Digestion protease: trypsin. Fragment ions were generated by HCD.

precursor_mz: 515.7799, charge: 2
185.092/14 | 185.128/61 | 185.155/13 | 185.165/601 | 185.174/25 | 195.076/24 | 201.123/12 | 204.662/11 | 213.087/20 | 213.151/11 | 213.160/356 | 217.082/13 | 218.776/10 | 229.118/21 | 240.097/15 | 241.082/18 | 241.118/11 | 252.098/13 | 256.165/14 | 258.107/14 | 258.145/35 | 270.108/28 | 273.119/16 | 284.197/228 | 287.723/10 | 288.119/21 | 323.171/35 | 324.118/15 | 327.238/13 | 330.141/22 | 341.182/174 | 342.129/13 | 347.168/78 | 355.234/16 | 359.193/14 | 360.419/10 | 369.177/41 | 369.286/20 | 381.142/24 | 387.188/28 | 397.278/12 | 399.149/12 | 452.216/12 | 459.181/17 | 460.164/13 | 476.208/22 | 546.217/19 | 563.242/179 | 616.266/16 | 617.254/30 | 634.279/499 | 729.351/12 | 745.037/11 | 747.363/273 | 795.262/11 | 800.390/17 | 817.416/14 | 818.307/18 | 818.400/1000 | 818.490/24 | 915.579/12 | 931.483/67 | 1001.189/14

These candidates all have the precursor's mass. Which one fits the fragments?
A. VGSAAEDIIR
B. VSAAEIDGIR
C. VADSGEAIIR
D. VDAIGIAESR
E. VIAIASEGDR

Answer: E
In terms of matched b and y ions, the counts are 1 for A, 2 for B, 1 for C, 1 for D and 10 for E.

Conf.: secure, 99%
Peaks accounted for:
185.128  int. IA
185.165  a2
213.160  b2
217.082  int. SE
256.165  int. AIA
270.108  int. ASE-H2O
273.119  y2-NH3
284.197  b3
288.119  int. ASE
330.141  y3-NH3
347.168  y3
369.286  a4
397.278  b4
459.181  y4-NH3
476.208  y4
546.217  y5-NH3
563.242  y5
616.266  y6-H2O
617.254  y6-NH3
634.279  y6
729.351  y7-H2O
747.363  y7
800.390  y8-H2O
818.400  y8
931.483  y9